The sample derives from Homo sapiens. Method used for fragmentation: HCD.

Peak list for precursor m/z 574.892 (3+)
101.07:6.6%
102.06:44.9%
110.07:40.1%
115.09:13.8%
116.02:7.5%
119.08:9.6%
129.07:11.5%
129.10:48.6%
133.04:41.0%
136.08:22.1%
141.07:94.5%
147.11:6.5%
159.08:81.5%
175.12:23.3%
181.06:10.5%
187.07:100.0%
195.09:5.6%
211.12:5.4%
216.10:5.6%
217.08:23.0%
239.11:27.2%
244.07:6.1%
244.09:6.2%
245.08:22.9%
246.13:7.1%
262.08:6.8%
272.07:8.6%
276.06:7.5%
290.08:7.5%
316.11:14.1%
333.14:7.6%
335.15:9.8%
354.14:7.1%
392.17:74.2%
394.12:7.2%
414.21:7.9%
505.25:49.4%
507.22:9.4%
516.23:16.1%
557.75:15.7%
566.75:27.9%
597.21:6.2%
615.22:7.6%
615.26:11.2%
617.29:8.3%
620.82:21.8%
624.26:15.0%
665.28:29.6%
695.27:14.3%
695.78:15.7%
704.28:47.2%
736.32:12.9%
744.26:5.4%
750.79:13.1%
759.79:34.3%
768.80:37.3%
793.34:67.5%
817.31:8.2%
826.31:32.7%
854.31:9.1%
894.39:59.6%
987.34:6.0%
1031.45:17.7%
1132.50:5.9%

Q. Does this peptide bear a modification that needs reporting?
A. Yes, this peptide has carbamidomethylation on C4, deamidation on N5, carbamidomethylation on C11 and carbamidomethylation on C14.

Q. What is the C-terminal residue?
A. The residue is arginine (R).

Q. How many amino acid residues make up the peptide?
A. It contains 15 residues.

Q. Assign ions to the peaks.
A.
| m/z | ion |
|---|---|
| 175.12 | y1 +R |
| 335.15 | y2 +C(+57.02) |
| 392.17 | y3 +G |
| 505.25 | y4 +L |
| 665.28 | y5 +C(+57.02) |
| 333.14 | y5^2+ |
| 736.32 | y6 +A |
| 793.34 | y7 +G |
| 894.39 | y8 +T |
| 1031.45 | y9 +H |
| 516.23 | y9^2+ |
| 1132.50 | y10 +T |
| 566.75 | y10^2+ |
| 624.26 | y11^2+ +N(+0.98) |
| 704.28 | y12^2+ +C(+57.02) |
| 768.80 | y13^2+ +E |
| 826.31 | y14^2+ +D |
| 187.07 | b2 +AD |
| 316.11 | b3 +E |
| 987.34 | b9 |
| 507.22 | y9-H2O^2+ |
| 557.75 | y10-H2O^2+ |
| 615.26 | y11-H2O^2+ |
| 695.27 | y12-H2O^2+ |
| 759.79 | y13-H2O^2+ |
| 817.31 | y14-H2O^2+ |
| 159.08 | a2 |
| 101.07 | internal-GA-CO |
| 129.07 | internal-GA |
| 211.12 | internal-TH-CO |
| 217.08 | internal-N(+0.98)T |
| 239.11 | internal-TH |
| 245.08 | internal-DE |
| 262.08 | internal-EC(+57.02)-CO |
| 272.07 | internal-EC(+57.02)-H2O |
| 276.06 | internal-C(+57.02)N(+0.98) |
| 290.08 | internal-EC(+57.02) |
| 354.14 | internal-N(+0.98)TH |
| 102.06 | imm. E |
| 110.07 | imm. H |
| 133.04 | imm. C(cam) |
| 695.78 | y12-H2O^2+ M+1 |

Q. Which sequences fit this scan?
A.
1) ADEC(+57.02)N(+0.98)THTGAC(+57.02)LGC(+57.02)R: secure, 99%

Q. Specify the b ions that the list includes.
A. b2, b3 and b9.